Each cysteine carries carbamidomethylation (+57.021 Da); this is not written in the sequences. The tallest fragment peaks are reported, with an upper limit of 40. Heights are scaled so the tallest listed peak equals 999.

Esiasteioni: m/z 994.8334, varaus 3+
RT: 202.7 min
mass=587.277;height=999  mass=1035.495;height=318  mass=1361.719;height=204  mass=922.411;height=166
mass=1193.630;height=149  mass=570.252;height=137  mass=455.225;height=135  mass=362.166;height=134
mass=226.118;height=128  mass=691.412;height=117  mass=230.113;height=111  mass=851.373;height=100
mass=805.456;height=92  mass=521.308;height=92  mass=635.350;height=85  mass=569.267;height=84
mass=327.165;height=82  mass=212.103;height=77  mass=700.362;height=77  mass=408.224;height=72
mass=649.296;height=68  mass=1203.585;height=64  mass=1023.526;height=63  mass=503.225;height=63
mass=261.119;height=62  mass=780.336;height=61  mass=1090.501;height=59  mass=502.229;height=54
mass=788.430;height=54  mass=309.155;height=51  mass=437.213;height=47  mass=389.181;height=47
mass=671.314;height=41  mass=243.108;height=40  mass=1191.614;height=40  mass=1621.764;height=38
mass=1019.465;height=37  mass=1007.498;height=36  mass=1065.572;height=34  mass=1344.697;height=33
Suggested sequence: AVPNPVINPYQPAPPSGYFMAAIPQTQN (0.90)
Molecular formula: C137H204N34O39S | Calculated monoisotopic mass: 2981.4746 Da | Backbone bonds with an ion: 9 of 27 | Protein: Polyadenylate-binding protein 1 (PABPC1, P11940) | Location: 391-418 | Protein's organism: Homo sapiens | Precursor neutral mass: 2981.478 Da
Assigned peaks:
587.277  y5
1361.719  b13
1193.630  b11
570.252  y5-NH3
455.225  int(PQTQ)
362.166  y3
226.118  int(QP)
691.412  b7
230.113  int(QT)
805.456  b8
521.308  int(PNPVI)
635.350  int(PNPVIN)
569.267  y5-H2O
327.165  int(PQT)
212.103  int(PN)
700.362  y6
408.224  int(VPNP)
649.296  int(PPSGYF)
503.225  int(NPYQ)
261.119  y2
502.229  int(PPSGY)
788.430  b8-NH3
309.155  int(PNP)
389.181  int(PYQ)
243.108  y2-H2O
1621.764  y15
1065.572  b10
1344.697  b13-NH3

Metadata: Material from Homo sapiens was analysed. Note that fragmentation was by HCD.